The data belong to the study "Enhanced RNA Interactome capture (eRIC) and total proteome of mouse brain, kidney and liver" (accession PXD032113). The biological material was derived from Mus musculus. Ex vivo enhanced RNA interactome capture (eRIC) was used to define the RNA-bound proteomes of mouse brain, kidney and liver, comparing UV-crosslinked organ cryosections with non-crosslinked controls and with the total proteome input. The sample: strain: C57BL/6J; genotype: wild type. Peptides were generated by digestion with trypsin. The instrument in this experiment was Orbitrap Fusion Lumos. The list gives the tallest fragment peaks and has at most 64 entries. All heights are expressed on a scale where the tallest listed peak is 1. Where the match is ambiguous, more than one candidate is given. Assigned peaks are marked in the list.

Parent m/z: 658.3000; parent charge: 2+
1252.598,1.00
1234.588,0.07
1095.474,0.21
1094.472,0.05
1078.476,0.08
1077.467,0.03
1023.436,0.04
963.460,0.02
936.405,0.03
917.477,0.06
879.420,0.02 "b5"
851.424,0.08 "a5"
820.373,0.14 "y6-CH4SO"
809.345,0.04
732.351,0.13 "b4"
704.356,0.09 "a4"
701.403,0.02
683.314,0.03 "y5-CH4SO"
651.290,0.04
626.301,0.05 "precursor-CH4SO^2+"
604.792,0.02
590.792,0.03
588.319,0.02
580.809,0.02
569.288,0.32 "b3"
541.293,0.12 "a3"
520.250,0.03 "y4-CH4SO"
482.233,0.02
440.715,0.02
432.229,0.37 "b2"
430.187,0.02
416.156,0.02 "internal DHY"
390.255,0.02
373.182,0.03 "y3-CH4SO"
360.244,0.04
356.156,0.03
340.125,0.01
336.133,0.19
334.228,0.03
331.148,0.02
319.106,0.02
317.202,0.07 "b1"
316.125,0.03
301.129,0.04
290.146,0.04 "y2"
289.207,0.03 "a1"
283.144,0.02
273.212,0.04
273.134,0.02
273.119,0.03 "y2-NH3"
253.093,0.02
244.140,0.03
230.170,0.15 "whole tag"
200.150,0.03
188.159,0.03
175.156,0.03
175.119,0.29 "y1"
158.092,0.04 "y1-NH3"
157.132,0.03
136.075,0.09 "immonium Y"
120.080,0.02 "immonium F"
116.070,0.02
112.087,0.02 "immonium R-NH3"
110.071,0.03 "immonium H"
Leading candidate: [TMT6plex]-SDHYFM[Oxidation]DR, 99%
Modified residues: a TMT 6/10/11-plex tag on the N-terminus and oxidation on M6 | Formula: C54[13C]4H83N14[15N]O18S | Precursor error: -0.9 ppm | Matched intensity: 47% | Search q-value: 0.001 | Protein match: Leucine-rich PPR motif-containing protein, mitochondrial (Lrpprc, Q6PB66) | Protein's organism: Mus musculus | Measured neutral mass: 1314.585 Da